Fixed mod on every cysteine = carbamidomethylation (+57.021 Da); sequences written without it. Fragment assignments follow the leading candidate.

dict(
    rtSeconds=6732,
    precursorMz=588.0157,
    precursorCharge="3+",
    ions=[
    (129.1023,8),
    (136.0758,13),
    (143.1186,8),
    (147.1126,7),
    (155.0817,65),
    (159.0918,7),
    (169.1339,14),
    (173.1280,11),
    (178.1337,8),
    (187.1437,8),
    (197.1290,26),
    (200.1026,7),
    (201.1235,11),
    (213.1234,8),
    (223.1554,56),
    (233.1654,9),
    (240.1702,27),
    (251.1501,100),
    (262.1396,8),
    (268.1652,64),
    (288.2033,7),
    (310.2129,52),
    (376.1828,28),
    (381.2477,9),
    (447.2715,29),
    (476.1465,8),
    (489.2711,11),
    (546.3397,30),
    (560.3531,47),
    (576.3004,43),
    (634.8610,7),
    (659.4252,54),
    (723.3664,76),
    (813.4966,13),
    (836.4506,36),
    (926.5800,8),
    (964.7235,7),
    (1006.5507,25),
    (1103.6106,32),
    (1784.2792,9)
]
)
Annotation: 147.1126 = y1, 262.1396 = y2, 376.1828 = y3, 489.2711 = y4, 576.3004 = y5, 723.3664 = y6, 836.4506 = y7, 1006.5507 = y9, 1103.6106 = y10, 251.1501 = b2, 447.2715 = b4, 560.3531 = b5, 659.4252 = b6, 813.4966 = b8, 926.5800 = b9, 129.1023 = y1-H2O, 223.1554 = a2, 155.0817 = internal-PG, 169.1339 = internal-PV-CO, 173.1280 = internal-SL-CO, 197.1290 = internal-PV, 201.1235 = internal-SL, 268.1652 = internal-PGI, 310.2129 = internal-IPV, 381.2477 = internal-PGII
Call: HIPVLVPGIIFSLNDK (confidence 99%)
Molecular formula: C84H136N20O21
Theoretical neutral mass: 1761.0189 Da
Mass error: +3.6 ppm
Share of listed intensity explained: 84%
Bond coverage: 13 of 15
Protein: Cullin-associated NEDD8-dissociated protein 1 (CAND1, Q86VP6)
Protein positions: 472-487
Organism: Homo sapiens

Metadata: Source organism: Homo sapiens. Sample conditions: material: cultured cells; fraction: HILIC fraction 6. How were the ions fragmented? By HCD.